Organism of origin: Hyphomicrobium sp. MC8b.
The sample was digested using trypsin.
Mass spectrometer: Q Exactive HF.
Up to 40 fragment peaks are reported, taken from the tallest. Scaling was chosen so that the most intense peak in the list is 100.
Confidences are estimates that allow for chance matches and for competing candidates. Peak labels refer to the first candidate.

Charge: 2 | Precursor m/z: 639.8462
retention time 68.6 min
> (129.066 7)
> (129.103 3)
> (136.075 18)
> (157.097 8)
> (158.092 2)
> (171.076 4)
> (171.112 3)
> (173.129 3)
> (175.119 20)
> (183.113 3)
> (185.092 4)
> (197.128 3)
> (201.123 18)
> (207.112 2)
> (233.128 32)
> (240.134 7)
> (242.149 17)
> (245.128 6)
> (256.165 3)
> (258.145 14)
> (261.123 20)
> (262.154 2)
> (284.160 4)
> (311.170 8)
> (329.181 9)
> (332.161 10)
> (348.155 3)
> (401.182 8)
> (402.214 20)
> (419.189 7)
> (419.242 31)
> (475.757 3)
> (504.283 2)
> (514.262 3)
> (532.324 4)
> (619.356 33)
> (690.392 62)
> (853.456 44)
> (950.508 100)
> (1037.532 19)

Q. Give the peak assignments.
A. y1 +R = 175.119, y3 +PF = 419.242, y4 +I = 532.324, y5 +S = 619.356, y6 +A = 690.392, y7 +Y = 853.456, y8 +P = 950.508, y8++ = 475.757, y9 +S = 1037.532, b2 +AG = 129.066, b3 +L = 242.149, b4 +S = 329.181, y1-NH3 = 158.092, y3-NH3 = 402.214, b4-H2O = 311.170, SP-CO internal = 157.097, GL internal = 171.112, LS-CO internal = 173.129, LS-H2O internal = 183.113, SP internal = 185.092, LS internal = 201.123, PY-CO internal = 233.128, GLS-H2O internal = 240.134, PF internal = 245.128, GLS internal = 258.145, PY internal = 261.123, PYA internal = 332.161, SPY internal = 348.155, SPYA internal = 419.189, Imm-Y = 136.075

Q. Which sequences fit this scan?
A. AGLSPYASIPFR
Confidence in the match: high, 99%
Next best: none close

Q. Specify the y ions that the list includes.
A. y1, y3, y4, y5, y6, y7, y8 and y9.

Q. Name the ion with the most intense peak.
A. The peak at m/z 950.508 is assigned to y8, which represents the last 8 residues (PYASIPFR), charge 1+.